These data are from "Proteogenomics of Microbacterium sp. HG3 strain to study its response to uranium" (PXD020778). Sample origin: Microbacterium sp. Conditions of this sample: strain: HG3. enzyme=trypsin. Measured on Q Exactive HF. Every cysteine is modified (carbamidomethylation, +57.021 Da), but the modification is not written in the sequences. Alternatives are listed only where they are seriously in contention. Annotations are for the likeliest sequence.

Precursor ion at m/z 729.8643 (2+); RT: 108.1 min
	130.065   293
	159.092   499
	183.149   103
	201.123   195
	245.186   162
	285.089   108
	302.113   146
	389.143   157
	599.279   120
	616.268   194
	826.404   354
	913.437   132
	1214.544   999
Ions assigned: {"245.186": "y2 +LL", "616.268": "b6", "826.404": "b8 +PL", "913.437": "b9 +S", "1214.544": "b11 +WD", "201.123": "int(LS)", "302.113": "int(WD)", "389.143": "int(SWD)", "599.279": "int(PLSWD)", "159.092": "W immonium"}
Candidate: DADRGTPLSWDLL
P(correct): 90%
Theoretical neutral mass: 1457.7151 Da
Backbone bonds with an ion: 4 of 12
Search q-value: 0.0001
Neutral mass: 1457.714 Da
Order not fixed by the main ion series: D1-T6, P7-L8, W10-D11